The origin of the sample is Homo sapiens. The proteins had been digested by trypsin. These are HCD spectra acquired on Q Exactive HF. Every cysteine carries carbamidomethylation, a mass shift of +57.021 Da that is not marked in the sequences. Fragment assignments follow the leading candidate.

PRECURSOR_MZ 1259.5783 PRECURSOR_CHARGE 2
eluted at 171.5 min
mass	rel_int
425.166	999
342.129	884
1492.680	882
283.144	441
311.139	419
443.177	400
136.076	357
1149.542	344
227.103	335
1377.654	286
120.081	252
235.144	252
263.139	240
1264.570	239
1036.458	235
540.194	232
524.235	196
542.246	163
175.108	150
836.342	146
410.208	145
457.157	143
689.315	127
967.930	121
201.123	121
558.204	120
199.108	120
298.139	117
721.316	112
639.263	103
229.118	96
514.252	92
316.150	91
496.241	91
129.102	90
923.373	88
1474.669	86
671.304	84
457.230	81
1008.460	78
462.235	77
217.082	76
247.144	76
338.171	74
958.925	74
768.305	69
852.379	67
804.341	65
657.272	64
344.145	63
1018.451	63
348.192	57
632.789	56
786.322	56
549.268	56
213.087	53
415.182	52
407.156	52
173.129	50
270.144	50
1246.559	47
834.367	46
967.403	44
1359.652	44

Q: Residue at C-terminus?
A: G = glycine.

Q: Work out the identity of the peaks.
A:
m/z 175.108: y2 +VG
m/z 338.171: y3 +Y
m/z 462.235: b4
m/z 549.268: b5 +S
m/z 721.316: b7 +GD
m/z 836.342: b8 +D
m/z 923.373: b9 +S
m/z 1036.458: b10 +L
m/z 1149.542: b11 +L
m/z 1264.570: b12 +D
m/z 632.789: b12^2
m/z 1377.654: b13 +L
m/z 1492.680: b14 +D
m/z 967.930: b18^2
m/z 1008.460: y9-H2O
m/z 298.139: b3-NH3
m/z 1018.451: b10-H2O
m/z 1246.559: b12-H2O
m/z 1359.652: b13-H2O
m/z 1474.669: b14-H2O
m/z 958.925: b18-H2O^2
m/z 316.150: internal-DSL
m/z 342.129: internal-DPE
m/z 344.145: internal-DLD
m/z 348.192: internal-TVF
m/z 407.156: internal-FSGD
m/z 410.208: internal-VFY
m/z 443.177: internal-PEDT
m/z 457.157: internal-DPED
m/z 457.230: internal-LDLD
m/z 542.246: internal-PEDTV
m/z 689.315: internal-PEDTVF
m/z 120.081: Imm-F
m/z 136.076: Imm-Y

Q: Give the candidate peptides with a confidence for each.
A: KGEFSGDDSLLDLDPEDTVFYVG
Match probability: 0.99

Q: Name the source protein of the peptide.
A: Laminin subunit alpha-4 (LAMA4, Q16363), residues 963 to 985.

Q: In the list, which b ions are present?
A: b4, b5, b7, b8, b9, b10, b11, b12, b13, b14 and b18.

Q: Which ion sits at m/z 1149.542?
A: Assignment for m/z 1149.542: b11, i.e. the first 11 residues (KGEFSGDDSLL), charge 1+.